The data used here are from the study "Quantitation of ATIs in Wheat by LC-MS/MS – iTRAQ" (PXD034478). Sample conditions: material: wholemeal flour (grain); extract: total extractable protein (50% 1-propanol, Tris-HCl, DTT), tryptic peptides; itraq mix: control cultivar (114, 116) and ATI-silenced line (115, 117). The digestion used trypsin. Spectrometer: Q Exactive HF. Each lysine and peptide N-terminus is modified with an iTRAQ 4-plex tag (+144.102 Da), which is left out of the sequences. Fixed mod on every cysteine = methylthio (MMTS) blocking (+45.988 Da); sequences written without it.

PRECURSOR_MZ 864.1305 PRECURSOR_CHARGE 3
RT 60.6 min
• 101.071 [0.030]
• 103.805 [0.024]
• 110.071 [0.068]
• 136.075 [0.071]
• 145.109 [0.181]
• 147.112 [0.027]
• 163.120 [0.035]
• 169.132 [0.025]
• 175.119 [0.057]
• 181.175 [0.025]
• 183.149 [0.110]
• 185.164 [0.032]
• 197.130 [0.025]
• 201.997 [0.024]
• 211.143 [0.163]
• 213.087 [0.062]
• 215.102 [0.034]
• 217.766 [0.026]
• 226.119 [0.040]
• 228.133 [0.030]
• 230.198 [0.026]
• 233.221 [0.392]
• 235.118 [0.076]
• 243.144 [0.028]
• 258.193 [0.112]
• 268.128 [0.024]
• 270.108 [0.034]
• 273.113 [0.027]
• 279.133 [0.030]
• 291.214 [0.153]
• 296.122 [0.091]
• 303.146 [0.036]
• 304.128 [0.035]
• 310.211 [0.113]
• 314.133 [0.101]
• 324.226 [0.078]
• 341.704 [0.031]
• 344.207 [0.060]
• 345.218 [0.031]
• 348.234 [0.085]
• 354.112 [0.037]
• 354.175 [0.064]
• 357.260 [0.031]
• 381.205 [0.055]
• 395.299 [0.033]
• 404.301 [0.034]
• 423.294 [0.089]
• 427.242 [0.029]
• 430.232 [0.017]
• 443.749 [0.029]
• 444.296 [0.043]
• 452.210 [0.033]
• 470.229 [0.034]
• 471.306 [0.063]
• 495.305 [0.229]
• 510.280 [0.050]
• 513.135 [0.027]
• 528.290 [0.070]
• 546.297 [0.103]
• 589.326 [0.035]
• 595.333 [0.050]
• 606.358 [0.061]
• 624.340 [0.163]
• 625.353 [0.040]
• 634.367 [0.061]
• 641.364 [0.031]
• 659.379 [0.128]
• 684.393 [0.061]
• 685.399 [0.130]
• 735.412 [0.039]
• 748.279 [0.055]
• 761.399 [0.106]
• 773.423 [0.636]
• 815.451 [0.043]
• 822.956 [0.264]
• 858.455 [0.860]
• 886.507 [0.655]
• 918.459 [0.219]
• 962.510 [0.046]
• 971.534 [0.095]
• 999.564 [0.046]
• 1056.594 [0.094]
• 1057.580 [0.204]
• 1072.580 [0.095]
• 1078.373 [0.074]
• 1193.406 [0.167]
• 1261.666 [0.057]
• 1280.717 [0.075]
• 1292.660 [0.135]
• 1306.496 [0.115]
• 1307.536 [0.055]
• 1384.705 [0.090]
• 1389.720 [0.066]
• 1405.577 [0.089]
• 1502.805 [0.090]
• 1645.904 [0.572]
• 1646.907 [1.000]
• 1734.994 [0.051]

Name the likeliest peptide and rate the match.
AGATTLNIPDTVGYTLPHEFGK (0.99)

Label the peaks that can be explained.
291.214 = y1; 348.234 = y2; 495.305 = y3; 624.340 = y4; 761.399 = y5; 381.205 = y5++; 858.455 = y6; 971.534 = y7; 1072.580 = y8; 1292.660 = y10; 344.207 = b3; 546.297 = b5; 659.379 = b6; 773.423 = b7; 886.507 = b8; 427.242 = b4-H2O; 528.290 = b5-H2O; 641.364 = b6-H2O; 296.122 = PDT-H2O internal; 314.133 = PDT internal; 110.071 = imm. H; 136.075 = imm. Y; 145.109 = tag ion

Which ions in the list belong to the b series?
b3, b5, b6, b7 and b8.